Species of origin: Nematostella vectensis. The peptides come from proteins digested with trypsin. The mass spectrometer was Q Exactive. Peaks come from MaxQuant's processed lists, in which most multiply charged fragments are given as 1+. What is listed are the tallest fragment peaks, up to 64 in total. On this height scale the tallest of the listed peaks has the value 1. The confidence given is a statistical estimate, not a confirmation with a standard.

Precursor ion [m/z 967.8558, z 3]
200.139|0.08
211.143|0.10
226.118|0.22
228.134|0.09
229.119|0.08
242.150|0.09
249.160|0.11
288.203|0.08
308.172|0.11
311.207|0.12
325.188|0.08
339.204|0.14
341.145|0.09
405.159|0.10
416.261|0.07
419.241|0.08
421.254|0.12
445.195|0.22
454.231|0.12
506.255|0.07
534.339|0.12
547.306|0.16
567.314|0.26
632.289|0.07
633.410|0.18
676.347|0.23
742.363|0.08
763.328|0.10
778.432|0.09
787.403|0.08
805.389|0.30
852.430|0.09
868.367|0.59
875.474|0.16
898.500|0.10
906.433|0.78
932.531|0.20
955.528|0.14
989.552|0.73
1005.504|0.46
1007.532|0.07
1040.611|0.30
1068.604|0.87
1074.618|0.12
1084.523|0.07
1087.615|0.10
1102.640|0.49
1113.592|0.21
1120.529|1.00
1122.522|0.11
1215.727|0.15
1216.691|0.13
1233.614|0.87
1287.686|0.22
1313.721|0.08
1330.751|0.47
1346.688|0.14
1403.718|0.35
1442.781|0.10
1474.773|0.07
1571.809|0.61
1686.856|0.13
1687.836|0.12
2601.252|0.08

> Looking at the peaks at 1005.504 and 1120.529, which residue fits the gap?
Gap: 115.025 | Match: aspartate (D) | Residue mass: 115.027

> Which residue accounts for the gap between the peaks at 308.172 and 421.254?
The step is 113.082; leucine or isoleucine (L/I) has residue mass 113.084 and matches it.

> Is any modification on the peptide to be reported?
Nope.

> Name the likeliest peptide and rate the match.
GLHILVNNAGILDPAGLLDVTEEQMIR
Confidence in the match: 0.99

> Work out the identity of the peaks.
* 226.118 = int(PAG)
* 229.119 = int(LD)
* 242.150 = int(AGI)
* 288.203 = y2
* 308.172 = b3
* 339.204 = int(PAGL)
* 341.145 = int(DPAG)
* 419.241 = y3
* 421.254 = b4
* 445.195 = int(DVTE)
* 534.339 = b5
* 547.306 = y4
* 567.314 = int(PAGLLD)
* 633.410 = b6
* 676.347 = y5
* 778.432 = b16^2
* 805.389 = y6
* 906.433 = y7
* 932.531 = b9
* 989.552 = b10
* 1005.504 = y8
* 1102.640 = b11
* 1113.592 = b22^2
* 1120.529 = y9
* 1215.727 = b12
* 1233.614 = y10
* 1313.721 = b13-NH3
* 1330.751 = b13
* 1346.688 = y11
* 1403.718 = y12
* 1474.773 = y13
* 1571.809 = y14
* 1686.856 = y15